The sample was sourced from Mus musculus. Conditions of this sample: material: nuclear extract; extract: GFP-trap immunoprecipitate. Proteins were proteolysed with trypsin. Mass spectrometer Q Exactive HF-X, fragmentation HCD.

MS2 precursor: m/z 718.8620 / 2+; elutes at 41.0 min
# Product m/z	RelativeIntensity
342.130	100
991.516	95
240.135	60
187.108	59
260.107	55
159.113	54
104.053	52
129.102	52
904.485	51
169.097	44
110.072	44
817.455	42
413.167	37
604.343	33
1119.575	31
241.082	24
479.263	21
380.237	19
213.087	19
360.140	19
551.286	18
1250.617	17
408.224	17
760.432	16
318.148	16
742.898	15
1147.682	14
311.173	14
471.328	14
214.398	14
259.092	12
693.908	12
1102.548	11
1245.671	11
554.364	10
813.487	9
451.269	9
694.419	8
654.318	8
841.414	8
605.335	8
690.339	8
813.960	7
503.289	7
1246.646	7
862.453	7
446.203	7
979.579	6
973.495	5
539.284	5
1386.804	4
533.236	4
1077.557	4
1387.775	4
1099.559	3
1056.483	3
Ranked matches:
* SVMQSSGGVTQSLR - 99%
Chemical formula: C57H101N19O22S
Monoisotopic mass: 1435.7089 Da
Precursor mass error: +0.4 ppm
What each peak is: 503.29: y4; 604.34: y5; 760.43: y7; 817.46: y8; 904.49: y9; 991.52: y10; 1119.58: y11; 1250.62: y12; 187.11: b2; 318.15: b3; 446.20: b4; 533.24: b5; 1102.55: y11-NH3; 551.29: y11-H2O++; 169.10: b2-H2O; 159.11: a2; 260.11: internal-MQ; 104.05: imm(M)